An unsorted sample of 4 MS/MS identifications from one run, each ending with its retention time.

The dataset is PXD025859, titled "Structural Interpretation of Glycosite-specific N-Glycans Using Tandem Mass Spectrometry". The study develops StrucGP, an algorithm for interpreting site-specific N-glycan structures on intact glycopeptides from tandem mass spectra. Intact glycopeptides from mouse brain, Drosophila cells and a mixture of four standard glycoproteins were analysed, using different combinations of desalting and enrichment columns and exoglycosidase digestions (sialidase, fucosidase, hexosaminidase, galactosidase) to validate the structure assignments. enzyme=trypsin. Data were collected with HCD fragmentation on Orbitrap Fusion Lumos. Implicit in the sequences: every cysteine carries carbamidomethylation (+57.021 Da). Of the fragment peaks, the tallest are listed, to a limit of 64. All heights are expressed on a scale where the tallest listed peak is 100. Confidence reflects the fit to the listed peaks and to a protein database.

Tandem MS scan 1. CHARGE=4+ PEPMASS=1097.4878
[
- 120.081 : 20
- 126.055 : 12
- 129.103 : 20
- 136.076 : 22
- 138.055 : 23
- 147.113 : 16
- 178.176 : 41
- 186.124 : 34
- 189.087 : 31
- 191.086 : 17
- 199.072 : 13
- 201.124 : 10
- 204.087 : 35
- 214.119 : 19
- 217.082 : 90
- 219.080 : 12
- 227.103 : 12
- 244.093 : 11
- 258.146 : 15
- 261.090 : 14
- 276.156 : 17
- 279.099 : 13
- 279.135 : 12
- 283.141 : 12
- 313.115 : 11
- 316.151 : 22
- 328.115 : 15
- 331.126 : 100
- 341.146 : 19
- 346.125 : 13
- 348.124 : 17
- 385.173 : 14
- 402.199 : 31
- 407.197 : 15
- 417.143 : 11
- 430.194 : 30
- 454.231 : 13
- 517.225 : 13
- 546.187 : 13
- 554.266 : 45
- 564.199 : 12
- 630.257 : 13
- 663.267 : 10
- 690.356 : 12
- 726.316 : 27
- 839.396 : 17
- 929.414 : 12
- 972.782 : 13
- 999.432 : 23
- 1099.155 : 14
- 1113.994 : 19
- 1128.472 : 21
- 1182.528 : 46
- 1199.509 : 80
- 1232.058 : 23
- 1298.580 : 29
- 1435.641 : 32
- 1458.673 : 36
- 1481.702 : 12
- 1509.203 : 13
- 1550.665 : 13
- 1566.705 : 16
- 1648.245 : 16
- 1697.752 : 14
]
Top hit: SQ[+0.9840]NVSMESEVYDTPENIVHGSGSQLFDHVAECLGDFMEK
ID confidence: high, 90%
Alternatives: SQN[+0.9840]VSMESEVYDTPENIVHGSGSQLFDHVAECLGDFMEK (very low, 5%)
Too few site-determining ions to place the modification firmly.
Fragment assignments for the first candidate: 120.081 F immonium, 129.103 y1-H2O, 136.076 Y immonium, 147.113 y1, 186.124 internal NV-CO, 189.087 a2, 191.086 internal SM-CO, 199.072 b2-H2O, 214.119 internal NV, 217.082 b2, 219.080 internal SM, 227.103 internal PE, 244.093 internal Q[+0.9840]N, 258.146 y2-H2O, 261.090 internal ME, 276.156 y2, 279.099 internal YD, 313.115 b3-H2O, 316.151 internal SEV, 328.115 internal ESE-H2O, 331.126 b3, 341.146 internal PEN, 346.125 internal ESE, 348.124 internal SME, 402.199 a4, 407.197 y3, 430.194 b4, 454.231 internal PENI, 517.225 b5, 554.266 y4, 630.257 b6-H2O, 690.356 internal PENIVH, 726.316 y6, 839.396 y7, 972.782 y26 3+, 999.432 y8, 1099.155 y29 3+, 1113.994 y20 2+, 1128.472 y9, 1182.528 y21 2+, 1199.509 y10, 1232.058 y22 2+, 1298.580 y11, 1435.641 y12, 1458.673 y26 2+, 1509.203 y27 2+, 1550.665 y13, 1566.705 y28 2+, 1648.245 y29 2+
Elution time: 100.3 minutes

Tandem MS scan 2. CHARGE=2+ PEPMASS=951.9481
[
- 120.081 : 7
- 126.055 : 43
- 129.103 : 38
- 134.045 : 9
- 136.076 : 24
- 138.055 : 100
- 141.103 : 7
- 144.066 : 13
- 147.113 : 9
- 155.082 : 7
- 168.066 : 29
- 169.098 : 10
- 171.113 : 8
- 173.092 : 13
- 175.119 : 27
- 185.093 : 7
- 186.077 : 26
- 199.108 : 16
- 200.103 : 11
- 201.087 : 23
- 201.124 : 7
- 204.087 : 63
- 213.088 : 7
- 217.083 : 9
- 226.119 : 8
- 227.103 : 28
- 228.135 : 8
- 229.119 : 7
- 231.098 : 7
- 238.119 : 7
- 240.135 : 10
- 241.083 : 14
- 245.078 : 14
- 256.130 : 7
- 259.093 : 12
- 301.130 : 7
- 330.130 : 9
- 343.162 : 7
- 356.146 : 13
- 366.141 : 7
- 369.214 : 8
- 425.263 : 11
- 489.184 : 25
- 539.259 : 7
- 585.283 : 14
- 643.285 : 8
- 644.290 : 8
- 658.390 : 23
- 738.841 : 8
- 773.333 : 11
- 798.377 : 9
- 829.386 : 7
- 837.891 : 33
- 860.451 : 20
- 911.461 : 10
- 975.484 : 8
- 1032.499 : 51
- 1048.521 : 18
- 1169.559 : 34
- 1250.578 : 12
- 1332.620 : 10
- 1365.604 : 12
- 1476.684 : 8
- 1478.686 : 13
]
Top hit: IDPTGSYHGDSDLQLER
ID confidence: very high, 99%
Fragment assignments: 136.076 Y immonium, 175.119 y1, 201.124 a2, 229.119 b2, 238.119 internal PTG-H2O, 256.130 internal PTG, 343.162 internal PTGS, 585.283 y10 2+, 643.285 internal PTGSYH, 658.390 y5, 738.841 y13 2+, 829.386 y15-NH3 2+, 837.891 y15 2+, 860.451 y7, 975.484 y8, 1032.499 y9, 1169.559 y10, 1332.620 y11, 1476.684 y13
Elution time: 51.9 minutes

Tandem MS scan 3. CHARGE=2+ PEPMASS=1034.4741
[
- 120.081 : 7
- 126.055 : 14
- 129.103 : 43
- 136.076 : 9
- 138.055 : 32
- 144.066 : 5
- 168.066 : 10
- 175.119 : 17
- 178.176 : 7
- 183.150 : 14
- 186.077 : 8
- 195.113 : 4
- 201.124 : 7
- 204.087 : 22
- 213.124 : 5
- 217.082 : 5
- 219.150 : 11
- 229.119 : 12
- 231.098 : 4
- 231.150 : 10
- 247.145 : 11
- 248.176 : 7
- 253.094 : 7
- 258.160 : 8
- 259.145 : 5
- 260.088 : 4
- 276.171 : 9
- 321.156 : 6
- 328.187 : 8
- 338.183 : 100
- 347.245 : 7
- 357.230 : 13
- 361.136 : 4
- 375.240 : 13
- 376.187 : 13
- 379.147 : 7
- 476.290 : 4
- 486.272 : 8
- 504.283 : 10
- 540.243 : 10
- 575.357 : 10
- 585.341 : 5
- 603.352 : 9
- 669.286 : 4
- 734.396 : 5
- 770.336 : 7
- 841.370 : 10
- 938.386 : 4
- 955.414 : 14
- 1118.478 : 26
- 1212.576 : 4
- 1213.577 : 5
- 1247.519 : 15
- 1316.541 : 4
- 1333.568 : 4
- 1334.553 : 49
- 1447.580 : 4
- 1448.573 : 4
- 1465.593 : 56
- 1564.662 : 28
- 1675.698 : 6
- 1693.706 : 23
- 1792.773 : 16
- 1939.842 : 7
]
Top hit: KFVEVMSEYNATQ[+0.9840]SDYR
ID confidence: very high, 99%
Fragment assignments: 120.081 F immonium, 136.076 Y immonium, 175.119 y1, 201.124 internal VE-CO, 217.082 internal SE, 219.150 internal FV-CO, 229.119 internal VE, 231.098 internal TQ[+0.9840], 247.145 internal FV, 248.176 a2, 258.160 b2-H2O, 259.145 b2-NH3, 276.171 b2, 321.156 y2-NH3, 328.187 internal VEV, 338.183 y2, 347.245 a3, 357.230 b3-H2O, 375.240 b3, 376.187 internal FVE, 476.290 a4, 486.272 b4-H2O, 504.283 b4, 540.243 y4, 575.357 a5, 585.341 b5-H2O, 603.352 b5, 669.286 y5, 734.396 b6, 770.336 y6, 841.370 y7, 938.386 y8-NH3, 955.414 y8, 1118.478 y9, 1247.519 y10, 1316.541 y11-H2O, 1334.553 y11, 1447.580 y12-H2O, 1448.573 y12-NH3, 1465.593 y12, 1564.662 y13, 1675.698 y14-H2O, 1693.706 y14, 1792.773 y15, 1939.842 y16
Elution time: 57.3 minutes

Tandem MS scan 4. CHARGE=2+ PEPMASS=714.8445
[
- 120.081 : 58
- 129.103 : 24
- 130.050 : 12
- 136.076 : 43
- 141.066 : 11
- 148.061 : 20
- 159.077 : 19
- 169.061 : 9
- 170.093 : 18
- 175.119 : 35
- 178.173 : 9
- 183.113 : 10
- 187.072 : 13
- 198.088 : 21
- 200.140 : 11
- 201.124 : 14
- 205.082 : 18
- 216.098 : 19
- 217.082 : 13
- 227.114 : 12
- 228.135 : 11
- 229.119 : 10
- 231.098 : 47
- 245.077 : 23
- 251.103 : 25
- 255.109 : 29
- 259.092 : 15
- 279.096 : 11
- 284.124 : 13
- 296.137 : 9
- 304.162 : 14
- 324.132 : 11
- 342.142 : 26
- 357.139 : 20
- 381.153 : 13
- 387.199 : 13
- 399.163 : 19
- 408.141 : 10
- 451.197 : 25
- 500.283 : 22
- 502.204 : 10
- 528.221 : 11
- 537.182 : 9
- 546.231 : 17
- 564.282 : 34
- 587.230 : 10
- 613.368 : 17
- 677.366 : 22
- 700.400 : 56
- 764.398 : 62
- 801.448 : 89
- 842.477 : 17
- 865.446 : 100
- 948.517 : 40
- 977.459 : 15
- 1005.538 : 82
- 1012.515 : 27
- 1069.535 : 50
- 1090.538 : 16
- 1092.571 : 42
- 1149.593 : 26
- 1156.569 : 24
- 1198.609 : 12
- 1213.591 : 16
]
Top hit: GGTGSGFTSLLM[+15.9949]ER
ID confidence: very high, 99%
Fragment assignments: 120.081 F immonium, 175.119 y1, 198.088 b3-H2O, 216.098 b3, 255.109 b4-H2O, 304.162 y2, 342.142 b5-H2O, 387.199 y3-CH4SO, 399.163 b6-H2O, 451.197 y3, 500.283 y4-CH4SO, 546.231 b7-H2O, 564.282 y4, 613.368 y5-CH4SO, 677.366 y5, 700.400 y6-CH4SO, 764.398 y6, 801.448 y7-CH4SO, 865.446 y7, 948.517 y8-CH4SO, 1005.538 y9-CH4SO, 1012.515 y8, 1069.535 y9, 1092.571 y10-CH4SO, 1149.593 y11-CH4SO, 1156.569 y10, 1213.591 y11
Elution time: 66.6 minutes